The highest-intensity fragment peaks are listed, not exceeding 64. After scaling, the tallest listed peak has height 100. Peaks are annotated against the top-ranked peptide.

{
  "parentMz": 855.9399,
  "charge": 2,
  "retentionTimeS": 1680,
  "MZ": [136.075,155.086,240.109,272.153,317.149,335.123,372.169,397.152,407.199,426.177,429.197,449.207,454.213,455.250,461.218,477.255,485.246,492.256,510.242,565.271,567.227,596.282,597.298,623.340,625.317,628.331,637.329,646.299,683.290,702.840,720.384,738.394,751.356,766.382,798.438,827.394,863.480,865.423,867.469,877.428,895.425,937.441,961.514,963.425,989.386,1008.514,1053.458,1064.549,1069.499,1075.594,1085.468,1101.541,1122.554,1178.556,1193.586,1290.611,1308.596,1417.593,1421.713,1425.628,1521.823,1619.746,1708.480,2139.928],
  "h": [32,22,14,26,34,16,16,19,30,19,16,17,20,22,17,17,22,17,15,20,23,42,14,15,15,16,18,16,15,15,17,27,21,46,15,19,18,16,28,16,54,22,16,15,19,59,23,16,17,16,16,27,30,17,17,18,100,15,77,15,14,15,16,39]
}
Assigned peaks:
596.282,b6
766.382,b8 +GL
895.425,b9 +E
1008.514,b10 +L
1122.554,b11 +N
1193.586,b12 +A
597.298,b12 2+
1421.713,b14 +DI
798.438,y8-H2O
1290.611,b13-H2O
646.299,b13-NH3 2+
702.840,b14-NH3 2+
Ranked matches:
1) GSLNSHGLELNADILGT	very high
Precursor mass error: +4.0 ppm; Cleavages seen: 7 of 16; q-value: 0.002; Organism: Homo sapiens

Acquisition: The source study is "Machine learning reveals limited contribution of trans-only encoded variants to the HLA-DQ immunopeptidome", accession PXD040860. Material from Homo sapiens was analysed. Sample preparation did not include digestion with a protease. Instrument: TripleTOF 5600.